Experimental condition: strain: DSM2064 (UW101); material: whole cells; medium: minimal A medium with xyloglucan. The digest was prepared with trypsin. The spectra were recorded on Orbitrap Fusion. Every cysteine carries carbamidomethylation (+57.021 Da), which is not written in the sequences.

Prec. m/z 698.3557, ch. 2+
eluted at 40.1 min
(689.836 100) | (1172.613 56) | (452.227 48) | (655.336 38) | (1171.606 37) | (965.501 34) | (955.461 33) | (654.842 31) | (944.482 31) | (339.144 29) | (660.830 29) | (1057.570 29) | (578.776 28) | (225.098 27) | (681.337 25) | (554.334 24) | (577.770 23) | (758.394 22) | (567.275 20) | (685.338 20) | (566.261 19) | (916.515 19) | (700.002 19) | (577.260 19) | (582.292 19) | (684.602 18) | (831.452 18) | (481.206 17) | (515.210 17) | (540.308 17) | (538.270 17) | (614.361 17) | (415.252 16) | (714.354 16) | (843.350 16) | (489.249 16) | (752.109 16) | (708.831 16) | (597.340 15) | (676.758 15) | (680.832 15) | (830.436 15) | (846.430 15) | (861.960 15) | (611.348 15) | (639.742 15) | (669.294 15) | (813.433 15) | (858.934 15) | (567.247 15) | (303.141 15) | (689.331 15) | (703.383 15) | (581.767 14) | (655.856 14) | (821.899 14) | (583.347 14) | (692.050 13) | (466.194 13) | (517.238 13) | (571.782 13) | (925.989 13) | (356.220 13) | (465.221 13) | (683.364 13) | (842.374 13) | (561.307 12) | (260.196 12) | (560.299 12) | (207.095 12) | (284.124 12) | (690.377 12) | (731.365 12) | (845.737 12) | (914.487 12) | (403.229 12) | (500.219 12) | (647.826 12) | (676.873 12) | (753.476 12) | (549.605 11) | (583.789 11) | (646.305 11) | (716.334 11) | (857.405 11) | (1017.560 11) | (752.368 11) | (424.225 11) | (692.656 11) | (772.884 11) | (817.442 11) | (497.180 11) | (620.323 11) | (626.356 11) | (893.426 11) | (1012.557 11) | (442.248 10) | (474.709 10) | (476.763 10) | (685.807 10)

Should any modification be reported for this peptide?
No, none to report.

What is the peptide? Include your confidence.
- SHNINFELFFK	confident, 99%

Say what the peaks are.
225.10 -> b2, 339.14 -> b3, 424.23 -> y3-NH3, 452.23 -> b4, 538.27 -> a5, 554.33 -> y4, 566.26 -> b5, 654.84 -> y10^2, 683.36 -> y5, 689.84 -> p-NH3^2, 813.43 -> y6-NH3, 830.44 -> y6, 842.37 -> b7, 944.48 -> y7, 955.46 -> b8, 1057.57 -> y8, 1171.61 -> y9

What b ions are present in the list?
b2, b3, b4, b5, b7 and b8.

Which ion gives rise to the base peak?
Identity of m/z 689.836: p-NH3^2 - the whole peptide after loss of ammonia.

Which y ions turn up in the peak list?
y4, y5, y6, y7, y8, y9 and y10.